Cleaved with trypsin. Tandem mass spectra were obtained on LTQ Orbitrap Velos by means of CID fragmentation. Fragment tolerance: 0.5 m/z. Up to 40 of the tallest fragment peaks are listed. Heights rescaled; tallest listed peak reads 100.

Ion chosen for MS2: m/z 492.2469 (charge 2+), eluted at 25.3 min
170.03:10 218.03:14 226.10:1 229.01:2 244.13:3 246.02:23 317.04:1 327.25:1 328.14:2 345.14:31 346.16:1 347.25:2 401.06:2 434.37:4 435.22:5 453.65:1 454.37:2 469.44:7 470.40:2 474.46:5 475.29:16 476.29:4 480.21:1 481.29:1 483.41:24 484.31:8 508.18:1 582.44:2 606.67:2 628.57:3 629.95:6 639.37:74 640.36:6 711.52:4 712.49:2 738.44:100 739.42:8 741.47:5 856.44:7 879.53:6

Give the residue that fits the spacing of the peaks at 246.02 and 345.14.
Gap 99.12: valine (V), residue mass 99.07.

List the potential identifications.
NMVYETVK
P(correct): 0.99

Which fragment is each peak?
{"738.44": "y6", "639.37": "y5", "345.14": "b3", "483.41": "precursor-H2O++", "246.02": "b2", "218.03": "a2", "739.42": "y6 isotope", "640.36": "y5 isotope", "435.22": "y7++", "328.14": "b3-NH3", "347.25": "y3", "229.01": "b2-NH3"}